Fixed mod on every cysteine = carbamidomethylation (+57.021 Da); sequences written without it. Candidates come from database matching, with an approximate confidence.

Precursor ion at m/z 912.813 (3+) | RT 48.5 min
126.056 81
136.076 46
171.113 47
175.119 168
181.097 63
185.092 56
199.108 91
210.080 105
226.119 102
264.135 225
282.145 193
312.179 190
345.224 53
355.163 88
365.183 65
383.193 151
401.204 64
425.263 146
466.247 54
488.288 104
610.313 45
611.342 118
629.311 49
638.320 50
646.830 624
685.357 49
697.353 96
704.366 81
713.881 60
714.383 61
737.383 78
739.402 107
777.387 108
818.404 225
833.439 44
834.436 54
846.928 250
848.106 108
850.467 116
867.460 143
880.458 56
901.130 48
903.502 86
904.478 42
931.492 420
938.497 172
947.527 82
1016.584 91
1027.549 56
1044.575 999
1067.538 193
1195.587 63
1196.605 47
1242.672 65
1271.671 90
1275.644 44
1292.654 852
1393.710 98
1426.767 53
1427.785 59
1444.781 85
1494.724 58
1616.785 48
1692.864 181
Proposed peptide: PPPPVTDNLLPTTTPQEAQQWLHR
Assignment confidence: 0.99
Could also be: none
Intensity explained: 72%
Bond coverage: 18 of 23
Protein's organism: Homo sapiens
Order not shown by the fragments: P3-V5, T6-D7, P11-T12, P15-Q16
Fragment matches:
y1 175.119
y2 312.179
y3 425.263
y4 611.342
y5 739.402
y6 867.460
y7 938.497
y8 1067.538
y10 1292.654
y10++ 646.830
y11 1393.710
y11++ 697.353
y14 1692.864
y14++ 846.928
y22+++ 848.106
y23+++ 880.458
b5 488.288
b7 704.366
b8 818.404
b9 931.492
b10 1044.575
b12 1242.672
b14 1444.781
y10-NH3++ 638.320
b10-NH3 1027.549
b14-H2O 1426.767
a10 1016.584
internal PT-CO 171.113
internal PT-H2O 181.097
internal PT 199.108
internal PQ 226.119
internal PQE 355.163
internal PTTT 401.204

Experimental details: Organism: Homo sapiens. The technique used to fragment the peptides was HCD.